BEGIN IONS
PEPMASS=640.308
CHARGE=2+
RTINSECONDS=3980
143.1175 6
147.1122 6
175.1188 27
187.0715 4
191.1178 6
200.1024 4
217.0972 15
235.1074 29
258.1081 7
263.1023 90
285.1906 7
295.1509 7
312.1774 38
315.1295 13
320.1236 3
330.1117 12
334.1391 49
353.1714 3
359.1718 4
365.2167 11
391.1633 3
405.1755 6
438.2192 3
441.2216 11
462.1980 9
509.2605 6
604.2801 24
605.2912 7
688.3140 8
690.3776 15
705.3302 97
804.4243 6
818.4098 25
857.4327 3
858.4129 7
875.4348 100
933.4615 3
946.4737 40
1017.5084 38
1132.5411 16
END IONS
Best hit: FDAAGITYEHR (prob. 0.99)
Modifications: none | Molecular formula: C57H82N16O18 | Calculated mass: 1278.5993 Da | Share of listed intensity explained: 85% | Precursor neutral mass: 1278.601 Da
Peak labels: 875.4348 -> y7 | 705.3302 -> y5 | 263.1023 -> b2 | 334.1391 -> b3 | 946.4737 -> y8 | 1017.5084 -> y9 | 312.1774 -> y2 | 235.1074 -> a2 | 175.1188 -> y1 | 818.4098 -> y6 | 604.2801 -> y4 | 1132.5411 -> y10 | 315.1295 -> int DAAG | 441.2216 -> y3 | 462.1980 -> b5 | 295.1509 -> y2-NH3 | 858.4129 -> y7-NH3 | 258.1081 -> int DAA | 405.1755 -> b4 | 509.2605 -> y9^2+ | 187.0715 -> int DA | 200.1024 -> int AAG | 353.1714 -> y5^2+ | 438.2192 -> y7^2+ | 857.4327 -> y7-H2O
Apparently also in the isolation window: EAM[+15.9949]ENPEVFAK (2+, m/z 640.79): 147.1122 -> y1 | 365.2167 -> y3 | 690.3776 -> y6 | 804.4243 -> y7 | 933.4615 -> y8

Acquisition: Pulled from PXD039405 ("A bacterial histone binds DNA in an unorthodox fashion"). Recorded for this sample: organism: Bdellovibrio bacteriovorus; material: cells; extract: whole cell extract; method: Q Exactive, HCD, 120 min gradient. The digest was prepared with trypsin. Fragmentation | HCD.